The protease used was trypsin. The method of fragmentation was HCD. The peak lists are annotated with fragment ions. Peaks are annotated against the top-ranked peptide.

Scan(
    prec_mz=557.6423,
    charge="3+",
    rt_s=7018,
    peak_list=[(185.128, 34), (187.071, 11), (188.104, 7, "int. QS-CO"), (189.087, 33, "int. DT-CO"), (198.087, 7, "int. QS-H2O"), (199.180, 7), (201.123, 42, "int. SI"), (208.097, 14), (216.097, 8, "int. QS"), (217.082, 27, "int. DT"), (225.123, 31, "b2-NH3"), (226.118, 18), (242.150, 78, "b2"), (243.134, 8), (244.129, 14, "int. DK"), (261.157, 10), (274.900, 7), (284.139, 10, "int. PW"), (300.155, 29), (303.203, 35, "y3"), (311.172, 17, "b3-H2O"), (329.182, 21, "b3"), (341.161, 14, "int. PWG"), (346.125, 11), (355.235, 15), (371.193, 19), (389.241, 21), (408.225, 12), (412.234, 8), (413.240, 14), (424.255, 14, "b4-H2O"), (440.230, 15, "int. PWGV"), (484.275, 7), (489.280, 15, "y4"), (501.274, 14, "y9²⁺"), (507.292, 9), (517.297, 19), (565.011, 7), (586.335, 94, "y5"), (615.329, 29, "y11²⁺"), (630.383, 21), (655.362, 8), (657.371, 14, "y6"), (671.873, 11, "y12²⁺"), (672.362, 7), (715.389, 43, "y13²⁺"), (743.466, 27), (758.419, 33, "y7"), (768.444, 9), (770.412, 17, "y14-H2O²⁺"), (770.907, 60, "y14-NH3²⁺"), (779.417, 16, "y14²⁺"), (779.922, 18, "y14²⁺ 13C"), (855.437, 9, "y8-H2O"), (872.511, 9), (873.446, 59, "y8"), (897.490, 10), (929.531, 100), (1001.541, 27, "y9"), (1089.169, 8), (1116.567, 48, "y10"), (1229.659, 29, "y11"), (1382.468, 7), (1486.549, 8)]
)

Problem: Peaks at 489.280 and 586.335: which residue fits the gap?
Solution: A difference of 97.055 is observed; it matches proline (P), residue mass 97.053.

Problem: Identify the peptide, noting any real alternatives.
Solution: IQSILDKDTAPWGVK (99%)

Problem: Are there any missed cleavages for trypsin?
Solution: 1 in total, after K7.

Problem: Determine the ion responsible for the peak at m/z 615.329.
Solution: Assignment for m/z 615.329: y11²⁺, i.e. the last 11 residues (LDKDTAPWGVK), charge 2+.

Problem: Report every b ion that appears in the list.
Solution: b2 and b3.

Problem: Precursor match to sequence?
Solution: The error is +0.7 ppm relative to the theoretical m/z of 557.6419.